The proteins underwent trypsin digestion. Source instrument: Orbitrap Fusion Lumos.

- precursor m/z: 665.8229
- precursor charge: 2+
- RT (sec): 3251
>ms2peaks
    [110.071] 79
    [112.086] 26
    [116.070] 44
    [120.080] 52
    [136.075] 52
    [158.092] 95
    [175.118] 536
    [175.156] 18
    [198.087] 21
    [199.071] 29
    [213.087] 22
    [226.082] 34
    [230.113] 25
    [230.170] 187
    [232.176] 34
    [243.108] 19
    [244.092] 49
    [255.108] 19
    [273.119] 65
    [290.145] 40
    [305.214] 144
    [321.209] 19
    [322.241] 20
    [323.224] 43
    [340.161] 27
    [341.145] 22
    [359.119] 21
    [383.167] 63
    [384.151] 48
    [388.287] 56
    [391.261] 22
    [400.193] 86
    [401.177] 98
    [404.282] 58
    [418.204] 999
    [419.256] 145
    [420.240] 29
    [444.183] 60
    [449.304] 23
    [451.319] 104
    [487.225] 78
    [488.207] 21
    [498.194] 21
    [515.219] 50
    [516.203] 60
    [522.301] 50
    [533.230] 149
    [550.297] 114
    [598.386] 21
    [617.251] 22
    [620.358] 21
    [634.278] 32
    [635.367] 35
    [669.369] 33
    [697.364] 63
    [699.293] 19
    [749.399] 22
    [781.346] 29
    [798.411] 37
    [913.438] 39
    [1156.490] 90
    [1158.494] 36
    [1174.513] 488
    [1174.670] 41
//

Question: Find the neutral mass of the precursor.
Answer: Applying (m/z − 1.00728) × 2 yields 1329.631 Da.

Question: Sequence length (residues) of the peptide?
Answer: It contains 8 residues.

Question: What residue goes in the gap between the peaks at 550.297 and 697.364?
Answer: They sit 147.067 apart, and that matches phenylalanine (F) (residue mass 147.068).

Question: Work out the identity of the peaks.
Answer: 175.12 [y1 +R], 290.15 [y2 +D], 418.20 [y3 +Q], 533.23 [y4 +N(deam)], 634.28 [y5 +T], 781.35 [y6 +F], 419.26 [b1 +(tmtpro)-N], 550.30 [b2 +M], 697.36 [b3 +F], 798.41 [b4 +T], 913.44 [b5 +N(deam)], 158.09 [y1-NH3], 273.12 [y2-NH3], 400.19 [y3-H2O], 401.18 [y3-NH3], 515.22 [y4-H2O], 516.20 [y4-NH3], 617.25 [y5-NH3], 391.26 [a1], 522.30 [a2], 669.37 [a3], 244.09 [internal-N(deam)Q], 359.12 [internal-N(deam)QD], 112.09 [immonium R-NH3], 120.08 [immonium F], 305.21 [intact tag]

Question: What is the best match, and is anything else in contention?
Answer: (tmtpro)-NMFTN(deam)QDR, 0.99

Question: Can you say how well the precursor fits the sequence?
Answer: By calculation the m/z is 665.8227, which means an error of +0.3 ppm.